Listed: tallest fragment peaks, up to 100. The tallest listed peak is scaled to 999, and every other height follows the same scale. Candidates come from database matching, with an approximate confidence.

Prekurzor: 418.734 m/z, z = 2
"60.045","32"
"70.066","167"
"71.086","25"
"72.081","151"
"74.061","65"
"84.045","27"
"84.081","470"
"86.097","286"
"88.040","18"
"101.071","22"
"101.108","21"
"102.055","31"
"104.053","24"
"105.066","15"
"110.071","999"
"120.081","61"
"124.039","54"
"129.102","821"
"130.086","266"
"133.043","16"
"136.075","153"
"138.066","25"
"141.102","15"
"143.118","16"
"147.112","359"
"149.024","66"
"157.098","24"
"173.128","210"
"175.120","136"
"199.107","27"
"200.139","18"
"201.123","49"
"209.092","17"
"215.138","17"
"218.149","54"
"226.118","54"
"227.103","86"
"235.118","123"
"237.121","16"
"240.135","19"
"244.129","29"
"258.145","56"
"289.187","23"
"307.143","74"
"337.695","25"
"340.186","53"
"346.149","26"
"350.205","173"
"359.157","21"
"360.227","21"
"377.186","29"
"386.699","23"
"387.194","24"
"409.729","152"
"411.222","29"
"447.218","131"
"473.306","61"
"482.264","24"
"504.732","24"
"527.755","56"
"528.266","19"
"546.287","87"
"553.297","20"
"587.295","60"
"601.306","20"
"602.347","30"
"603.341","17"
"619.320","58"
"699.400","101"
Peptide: HPELAAAK - near certain
Modifications: none | Chemical formula: C37H61N11O11 | Share of listed intensity explained: 70% | Bonds covered: 7 of 7 | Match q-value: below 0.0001 | Neutral mass: 835.453 Da | Order taken from the database: none
Interpreted peaks: 110.071 -> Imm-H; 129.102 -> y1-H2O; 84.081 -> Imm-K-NH3; 147.112 -> y1; 86.097 -> Imm-L/I; 130.086 -> y1-NH3; 350.205 -> y7++; 70.066 -> Imm-P; 409.729 -> precursor-H2O++; 235.118 -> b2; 699.400 -> y7; 227.103 -> int(PE); 473.306 -> y5; 619.320 -> b6; 218.149 -> y2; 340.186 -> int(PEL); 201.123 -> y2-NH3; 102.055 -> Imm-E; 602.347 -> y6; 411.222 -> int(PELA); 199.107 -> int(PE-CO); 84.045 -> Imm-E-H2O; 346.149 -> b3-H2O; 289.187 -> y3; 360.227 -> y4; 101.108 -> Imm-K; 553.297 -> int(PELAAA); 601.306 -> b6-H2O; 200.139 -> y2-H2O; 209.092 -> int(PE-H2O)

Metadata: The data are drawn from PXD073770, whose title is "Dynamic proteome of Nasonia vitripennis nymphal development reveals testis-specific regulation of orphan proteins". Species sampled: Nasonia vitripennis. The digest was prepared with trypsin. Instrument of acquisition: Q Exactive HF.